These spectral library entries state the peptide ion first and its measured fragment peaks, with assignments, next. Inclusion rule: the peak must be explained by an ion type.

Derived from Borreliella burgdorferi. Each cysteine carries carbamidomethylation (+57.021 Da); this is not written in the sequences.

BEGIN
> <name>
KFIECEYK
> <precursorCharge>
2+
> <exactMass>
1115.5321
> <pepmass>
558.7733
84.081 ... 641 "K-NH3 immonium"
86.097 ... 213 "L/I immonium"
129.102 ... 1000 "y1-H2O"
130.086 ... 119 "y1-NH3"
136.076 ... 150 "Y immonium"
147.113 ... 274 "y1"
310.177 ... 301 "y2"
599.251 ... 252 "y4"
728.294 ... 301 "y5"
807.373 ... 105 "b6"
841.378 ... 626 "y6"
988.447 ... 688 "y7"
END
Match confidence: 99%

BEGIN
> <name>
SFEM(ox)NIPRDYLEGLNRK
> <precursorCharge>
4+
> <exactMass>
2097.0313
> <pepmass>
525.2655
120.081 ... 307 "F immonium"
129.103 ... 172 "y1-H2O"
136.076 ... 76 "Y immonium"
147.113 ... 59 "y1"
207.113 ... 1000 "a2"
235.108 ... 119 "b2"
294.186 ... 89 "y5^2"
349.702 ... 57 "y6-H2O^2"
417.258 ... 94 "y3"
532.253 ... 56 "int. PRDY"
578.972 ... 50 "y14^3"
587.364 ... 364 "y5"
621.986 ... 56 "y15^3"
645.337 ... 52 "int. PRDYL"
671.867 ... 75 "y11-H2O^2"
672.364 ... 115 "y11-NH3^2"
680.872 ... 866 "y11^2"
716.406 ... 317 "y6"
737.414 ... 93 "y12^2"
774.380 ... 81 "int. PRDYLE"
794.435 ... 318 "y13^2"
829.490 ... 55 "y7"
END
Match confidence: 99%

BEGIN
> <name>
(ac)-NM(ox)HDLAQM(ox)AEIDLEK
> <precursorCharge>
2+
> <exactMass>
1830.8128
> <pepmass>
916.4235
110.071 ... 1000 "H immonium"
129.102 ... 824 "y1-H2O"
130.087 ... 290 "y1-NH3"
147.113 ... 934 "y1"
258.145 ... 403 "y2-H2O"
276.155 ... 424 "y2"
366.177 ... 361 "int. HDL"
389.240 ... 539 "y3"
504.269 ... 211 "y4"
617.350 ... 244 "y5"
732.872 ... 744 "y13-CH4SO^2"
746.396 ... 208 "y6"
764.872 ... 593 "y13^2"
765.372 ... 739 "y13^2 M+1"
817.429 ... 226 "y7"
900.466 ... 417 "y8-CH4SO"
1092.529 ... 319 "y9"
1099.565 ... 448 "y10-CH4SO"
1163.559 ... 327 "y10"
1212.656 ... 275 "y11-CH4SO"
1213.649 ... 390 "y11-CH4SO M+1"
1276.640 ... 226 "y11"
1327.676 ... 419 "y12-CH4SO"
1391.662 ... 239 "y12"
1464.730 ... 445 "y13-CH4SO"
1528.724 ... 278 "y13"
END
Match confidence: 90%